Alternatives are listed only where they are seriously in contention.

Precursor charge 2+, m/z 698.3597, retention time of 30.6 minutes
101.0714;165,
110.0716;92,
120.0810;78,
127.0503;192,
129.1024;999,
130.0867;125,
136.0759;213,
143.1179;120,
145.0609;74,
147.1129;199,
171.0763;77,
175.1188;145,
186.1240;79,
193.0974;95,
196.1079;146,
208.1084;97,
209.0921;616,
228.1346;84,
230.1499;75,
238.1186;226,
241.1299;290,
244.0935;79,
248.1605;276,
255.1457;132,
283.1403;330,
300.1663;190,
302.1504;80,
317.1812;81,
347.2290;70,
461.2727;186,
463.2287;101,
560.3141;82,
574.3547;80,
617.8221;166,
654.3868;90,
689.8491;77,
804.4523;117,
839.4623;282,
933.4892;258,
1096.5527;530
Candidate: [Carbamidomethyl]-NKYETEINVTK
Match confidence: favoured, 70%
Alternatives: another sequence or form, outside chance, 30%
Neutral mass: 1394.705 Da
Annotated peaks:
101.0714;165 (n/a),
110.0716;92 (n/a),
120.0810;78 (n/a),
127.0503;192 (n/a),
129.1024;999 (y1-H2O),
130.0867;125 (y1-NH3),
136.0759;213 (Imm-Y),
143.1179;120 (n/a),
145.0609;74 (n/a),
147.1129;199 (y1),
171.0763;77 (n/a),
175.1188;145 (n/a),
186.1240;79 (n/a),
193.0974;95 (n/a),
196.1079;146 (n/a),
208.1084;97 (n/a),
209.0921;616 (n/a),
228.1346;84 (n/a),
230.1499;75 (y2-H2O),
238.1186;226 (n/a),
241.1299;290 (n/a),
244.0935;79 (n/a),
248.1605;276 (y2),
255.1457;132 (n/a),
283.1403;330 (b2-NH3),
300.1663;190 (b2),
302.1504;80 (n/a),
317.1812;81 (n/a),
347.2290;70 (y3),
461.2727;186 (y4),
463.2287;101 (b3),
560.3141;82 (n/a),
574.3547;80 (y5),
617.8221;166 (n/a),
654.3868;90 (n/a),
689.8491;77 (precursor-NH3^2),
804.4523;117 (y7),
839.4623;282 (n/a),
933.4892;258 (y8),
1096.5527;530 (y9)

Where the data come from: Species of origin: Sus scrofa domesticus. Sample conditions: material: decellularized heart extracellular matrix hydrogel. Proteins were subjected to digestion with trypsin. The measurements used Q Exactive HF as the mass spectrometer and HCD for fragmentation.